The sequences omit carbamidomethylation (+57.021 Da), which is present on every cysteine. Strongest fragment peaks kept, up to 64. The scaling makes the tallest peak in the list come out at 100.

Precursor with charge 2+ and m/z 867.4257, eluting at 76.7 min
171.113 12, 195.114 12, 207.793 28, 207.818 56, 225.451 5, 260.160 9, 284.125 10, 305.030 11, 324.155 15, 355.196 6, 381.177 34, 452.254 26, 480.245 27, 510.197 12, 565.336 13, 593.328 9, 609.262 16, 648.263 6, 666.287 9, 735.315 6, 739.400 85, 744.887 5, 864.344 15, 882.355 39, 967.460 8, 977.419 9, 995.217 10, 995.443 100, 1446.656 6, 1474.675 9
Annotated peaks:
260.160  y3
739.400  y8
510.197  b5
609.262  b6
666.287  b7
882.355  b9
995.443  b10
1474.675  b15
648.263  b7-H2O
735.315  b8-H2O
864.344  b9-H2O
977.419  b10-H2O
171.113  int. LG
195.114  int. PP
284.125  int. PEG
324.155  int. PPE
381.177  int. PPEG
480.245  int. PPEGV
593.328  int. PPEGVL
Best candidate: AADHDVGSELPPEGVLGA [0.90]
Chemical formula: C74H116N20O28
Calculated mass: 1732.8268 Da
Precursor error: +5.8 ppm
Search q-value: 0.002
Protein match: ProSAAS (PCSK1N, Q9UHG2)
Location: 221-238
Species: Homo sapiens
Measured neutral mass: 1732.837 Da
Specificity: one end was not made by the enzyme

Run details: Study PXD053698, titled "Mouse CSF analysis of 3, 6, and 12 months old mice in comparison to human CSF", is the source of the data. Organisms in this study: Homo sapiens and Mus musculus. Protein cleavage by trypsin. These are HCD spectra acquired on Q Exactive.